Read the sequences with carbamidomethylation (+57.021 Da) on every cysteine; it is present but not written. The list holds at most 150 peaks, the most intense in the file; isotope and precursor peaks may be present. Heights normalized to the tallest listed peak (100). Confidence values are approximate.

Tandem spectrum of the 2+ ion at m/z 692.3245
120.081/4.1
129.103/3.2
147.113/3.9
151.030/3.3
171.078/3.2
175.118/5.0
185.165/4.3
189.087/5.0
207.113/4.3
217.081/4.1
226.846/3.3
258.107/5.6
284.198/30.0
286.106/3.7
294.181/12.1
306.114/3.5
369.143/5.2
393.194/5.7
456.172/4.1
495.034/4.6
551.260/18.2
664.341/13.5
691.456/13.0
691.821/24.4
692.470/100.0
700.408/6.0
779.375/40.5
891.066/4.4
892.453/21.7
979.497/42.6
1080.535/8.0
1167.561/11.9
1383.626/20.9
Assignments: y_1 at 175.118; y_3 at 393.194; y_5 at 551.260; y_6 at 664.341; y_7 at 779.375; y_8 at 892.453; y_9 at 979.497; y_10 at 1080.535; y_11 at 1167.561; b_2 at 217.081; b_3-H2O at 286.106; a_2 at 189.087
Likeliest peptide: ESSTSLDLSAMSR
Probability: 99%
PTMs: none | Monoisotopic mass: 1382.6348 Da | Protein match: Ecotropic viral integration site 5 ortholog isoform X1 (LOC113495583, A0A7E5VPF0) | Residues: 822-834 | Organism: Trichoplusia ni

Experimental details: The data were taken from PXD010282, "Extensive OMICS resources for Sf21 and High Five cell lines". The study's record names Spodoptera frugiperda and Trichoplusia ni. Recorded for this sample: strain: High Five; material: cells; extract: tryptic peptides, high pH reversed-phase prefractionated; method: MaxQuant Andromeda peak list, HCD FTMS. Enzymatic digestion was performed using trypsin. Processing: isotope clusters collapsed and converted to charge 1; other peaks left as measured.